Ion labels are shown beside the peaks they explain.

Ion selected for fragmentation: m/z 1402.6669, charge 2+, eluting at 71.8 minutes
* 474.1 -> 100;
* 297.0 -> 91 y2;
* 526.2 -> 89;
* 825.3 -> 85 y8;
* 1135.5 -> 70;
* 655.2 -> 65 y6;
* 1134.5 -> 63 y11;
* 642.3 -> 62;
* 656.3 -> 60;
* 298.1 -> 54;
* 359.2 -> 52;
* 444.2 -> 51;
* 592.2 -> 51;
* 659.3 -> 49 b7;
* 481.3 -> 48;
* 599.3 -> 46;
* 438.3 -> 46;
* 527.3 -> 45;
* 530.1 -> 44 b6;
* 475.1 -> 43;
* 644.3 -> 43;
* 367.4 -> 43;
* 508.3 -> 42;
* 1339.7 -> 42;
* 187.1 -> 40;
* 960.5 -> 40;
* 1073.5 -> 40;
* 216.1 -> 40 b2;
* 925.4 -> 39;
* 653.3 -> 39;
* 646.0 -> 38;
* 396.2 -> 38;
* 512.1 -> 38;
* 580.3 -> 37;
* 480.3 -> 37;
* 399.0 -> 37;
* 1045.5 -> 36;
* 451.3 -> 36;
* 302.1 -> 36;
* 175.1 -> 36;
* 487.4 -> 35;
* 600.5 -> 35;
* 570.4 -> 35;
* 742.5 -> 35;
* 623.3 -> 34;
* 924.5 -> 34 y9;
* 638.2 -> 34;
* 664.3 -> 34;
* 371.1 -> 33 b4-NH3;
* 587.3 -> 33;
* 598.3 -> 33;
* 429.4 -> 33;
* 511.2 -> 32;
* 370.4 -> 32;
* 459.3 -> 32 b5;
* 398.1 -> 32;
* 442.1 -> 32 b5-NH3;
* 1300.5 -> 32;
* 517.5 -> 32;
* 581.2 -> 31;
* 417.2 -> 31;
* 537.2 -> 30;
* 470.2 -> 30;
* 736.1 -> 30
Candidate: NTATAAETSVQAPAQTQPIVGIGDGEDY
Probability: 90%
Modified residues: none
Chemical formula: C118H186N32O47
Mass error: +1.6 ppm
Intensity explained: 20%
Cleavages seen: 9 of 27
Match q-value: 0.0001
From protein: Uncharacterized protein (SPN3US_0026, G5DEB9)
Taxon: Salmonella phage
Precursor neutral mass: 2803.319 Da

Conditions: In terms of species, the sample is from Salmonella phage SPN3US. Sample details: material: cells; medium: M9CA medium with glucose. Digestion of the proteins employed trypsin. Which instrument? Orbitrap Fusion Lumos. Fragment tolerance: 0.5 m/z.